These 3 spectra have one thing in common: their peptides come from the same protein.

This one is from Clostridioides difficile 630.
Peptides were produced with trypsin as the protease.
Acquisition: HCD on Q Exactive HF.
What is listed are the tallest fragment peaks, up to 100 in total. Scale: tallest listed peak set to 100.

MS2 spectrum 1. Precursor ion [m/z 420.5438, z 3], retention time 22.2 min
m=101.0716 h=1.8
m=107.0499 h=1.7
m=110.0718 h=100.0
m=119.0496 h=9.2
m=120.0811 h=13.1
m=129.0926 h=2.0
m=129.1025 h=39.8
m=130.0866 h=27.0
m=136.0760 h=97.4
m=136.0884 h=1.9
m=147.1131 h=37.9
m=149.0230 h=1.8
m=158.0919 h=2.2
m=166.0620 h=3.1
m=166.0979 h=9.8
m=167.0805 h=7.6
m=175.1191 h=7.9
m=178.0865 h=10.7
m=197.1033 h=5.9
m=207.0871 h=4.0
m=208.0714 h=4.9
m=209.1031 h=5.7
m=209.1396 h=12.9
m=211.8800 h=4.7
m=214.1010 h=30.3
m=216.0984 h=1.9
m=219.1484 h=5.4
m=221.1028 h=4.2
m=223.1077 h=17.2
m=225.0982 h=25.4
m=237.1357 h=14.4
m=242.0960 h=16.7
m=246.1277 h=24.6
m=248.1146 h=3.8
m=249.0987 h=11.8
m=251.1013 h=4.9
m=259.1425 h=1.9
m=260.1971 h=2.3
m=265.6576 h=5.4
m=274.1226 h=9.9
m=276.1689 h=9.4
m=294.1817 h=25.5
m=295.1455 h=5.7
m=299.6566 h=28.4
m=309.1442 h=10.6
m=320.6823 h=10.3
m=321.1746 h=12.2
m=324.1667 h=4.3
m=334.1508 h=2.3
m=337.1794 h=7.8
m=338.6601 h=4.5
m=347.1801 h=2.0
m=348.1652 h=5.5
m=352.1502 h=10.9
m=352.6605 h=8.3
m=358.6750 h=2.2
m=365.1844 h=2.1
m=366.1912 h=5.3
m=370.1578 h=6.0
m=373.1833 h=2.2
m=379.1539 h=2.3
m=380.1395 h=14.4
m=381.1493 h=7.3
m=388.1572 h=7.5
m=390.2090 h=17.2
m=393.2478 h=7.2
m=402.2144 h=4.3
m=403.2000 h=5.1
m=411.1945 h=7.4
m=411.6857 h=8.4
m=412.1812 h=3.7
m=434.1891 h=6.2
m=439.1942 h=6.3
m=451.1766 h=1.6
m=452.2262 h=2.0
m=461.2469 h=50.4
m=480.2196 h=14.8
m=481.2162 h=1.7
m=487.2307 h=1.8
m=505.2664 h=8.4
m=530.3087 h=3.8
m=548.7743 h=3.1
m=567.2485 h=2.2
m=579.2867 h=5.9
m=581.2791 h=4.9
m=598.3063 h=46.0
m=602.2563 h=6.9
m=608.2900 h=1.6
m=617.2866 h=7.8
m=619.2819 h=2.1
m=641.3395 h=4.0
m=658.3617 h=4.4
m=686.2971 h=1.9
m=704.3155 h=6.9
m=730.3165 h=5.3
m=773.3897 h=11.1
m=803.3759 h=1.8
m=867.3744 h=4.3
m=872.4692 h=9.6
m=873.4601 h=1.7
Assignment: YSHVDQHVFK
Probability: 99%
Fragment matches: immonium Q = 101.07, immonium H = 110.07, immonium F = 120.08, y1-H2O = 129.10, y1-NH3 = 130.09, immonium Y = 136.08, y1 = 147.11, int SH-CO = 197.10, int SH-H2O = 207.09, int HV-CO = 209.14, a2 = 223.11, int SH = 225.10, int HV = 237.14, b2 = 251.10, y4++ = 265.66, y2-H2O = 276.17, y2 = 294.18, y5-NH3++ = 321.17, int SHV = 324.17, y8+++ = 337.18, y9+++ = 366.19, b3-H2O = 370.16, int DQH = 381.15, b3 = 388.16, y3 = 393.25, b7++ = 434.19, int SHVD = 439.19, int HVDQ = 480.22, b4 = 487.23, y8++ = 505.27, y4 = 530.31, y9++ = 548.77, b5 = 602.26, y5-NH3 = 641.34, y5 = 658.36, b6 = 730.32, y6 = 773.39, b7 = 867.37, y7 = 872.47

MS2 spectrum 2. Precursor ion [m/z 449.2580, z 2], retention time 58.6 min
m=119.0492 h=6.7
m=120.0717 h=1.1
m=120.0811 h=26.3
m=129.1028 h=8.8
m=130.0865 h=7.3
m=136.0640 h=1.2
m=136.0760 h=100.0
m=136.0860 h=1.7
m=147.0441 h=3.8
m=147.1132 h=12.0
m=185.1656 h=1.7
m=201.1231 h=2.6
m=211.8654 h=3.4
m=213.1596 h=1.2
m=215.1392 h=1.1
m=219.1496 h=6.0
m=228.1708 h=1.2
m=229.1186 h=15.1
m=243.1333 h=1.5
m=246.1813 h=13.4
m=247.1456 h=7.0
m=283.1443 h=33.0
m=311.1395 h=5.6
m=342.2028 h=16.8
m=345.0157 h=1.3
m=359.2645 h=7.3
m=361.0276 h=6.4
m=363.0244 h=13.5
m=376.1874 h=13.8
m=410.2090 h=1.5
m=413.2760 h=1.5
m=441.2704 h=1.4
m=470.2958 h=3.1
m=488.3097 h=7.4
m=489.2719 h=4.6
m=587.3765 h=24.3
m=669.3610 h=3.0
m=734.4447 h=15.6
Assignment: YFVEIVK
Probability: 99%
Fragment matches: immonium F = 120.08, y1-H2O = 129.10, y1-NH3 = 130.09, immonium Y = 136.08, y1 = 147.11, int IV-CO = 185.17, int VE-CO = 201.12, int IV = 213.16, int EI-CO = 215.14, int FV-CO = 219.15, y2-H2O = 228.17, int VE = 229.12, int EI = 243.13, y2 = 246.18, int FV = 247.15, a2 = 283.14, b2 = 311.14, int VEI = 342.20, y3 = 359.26, int FVE = 376.19, b3 = 410.21, int VEIV = 441.27, y4-H2O = 470.30, y4 = 488.31, int FVEI = 489.27, y5 = 587.38, y6 = 734.44

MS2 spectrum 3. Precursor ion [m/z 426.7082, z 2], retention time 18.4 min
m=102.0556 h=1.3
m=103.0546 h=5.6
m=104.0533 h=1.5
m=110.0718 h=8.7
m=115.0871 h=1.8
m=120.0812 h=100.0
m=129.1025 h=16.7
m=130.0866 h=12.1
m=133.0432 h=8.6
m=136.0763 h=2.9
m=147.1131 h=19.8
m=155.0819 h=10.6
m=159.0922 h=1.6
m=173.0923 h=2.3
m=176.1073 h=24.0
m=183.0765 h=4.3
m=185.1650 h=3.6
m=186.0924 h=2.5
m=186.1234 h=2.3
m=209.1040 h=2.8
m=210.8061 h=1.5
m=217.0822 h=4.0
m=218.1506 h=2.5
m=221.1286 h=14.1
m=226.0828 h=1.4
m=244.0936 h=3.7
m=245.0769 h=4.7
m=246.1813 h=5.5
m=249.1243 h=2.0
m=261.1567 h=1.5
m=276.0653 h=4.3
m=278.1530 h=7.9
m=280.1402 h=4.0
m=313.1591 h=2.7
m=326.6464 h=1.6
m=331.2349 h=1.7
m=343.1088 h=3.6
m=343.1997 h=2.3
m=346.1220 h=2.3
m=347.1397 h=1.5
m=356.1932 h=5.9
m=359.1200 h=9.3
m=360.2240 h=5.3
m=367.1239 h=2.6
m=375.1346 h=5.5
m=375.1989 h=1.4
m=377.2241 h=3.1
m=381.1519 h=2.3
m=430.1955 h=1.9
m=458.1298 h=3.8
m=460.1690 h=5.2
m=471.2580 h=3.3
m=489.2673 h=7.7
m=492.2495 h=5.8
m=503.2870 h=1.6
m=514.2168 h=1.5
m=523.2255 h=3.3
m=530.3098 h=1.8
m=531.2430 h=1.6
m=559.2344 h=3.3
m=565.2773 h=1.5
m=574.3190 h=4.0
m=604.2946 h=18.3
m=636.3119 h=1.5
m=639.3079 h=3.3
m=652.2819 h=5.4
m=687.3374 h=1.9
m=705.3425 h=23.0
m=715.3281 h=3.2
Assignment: FTDENVK
Probability: 99%
Fragment matches: immonium E = 102.06, immonium F = 120.08, y1-H2O = 129.10, y1-NH3 = 130.09, y1 = 147.11, int TD = 217.08, a2 = 221.13, int EN-H2O = 226.08, int EN = 244.09, int DE = 245.08, y2 = 246.18, b2 = 249.12, y3-NH3 = 343.20, int TDE = 346.12, int DEN = 359.12, y3 = 360.22, int TDEN = 460.17, y4-H2O = 471.26, y4 = 489.27, y5 = 604.29, y6-H2O = 687.34, y6 = 705.34

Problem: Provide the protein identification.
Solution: Transcriptional regulator, LysR family (CD630_26750, Q183A9).

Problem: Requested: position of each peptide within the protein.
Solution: YFVEIVK (8-14), FTDENVK (212-218), YSHVDQHVFK (280-289).

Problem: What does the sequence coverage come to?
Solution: Coverage 8% (24/300 residues).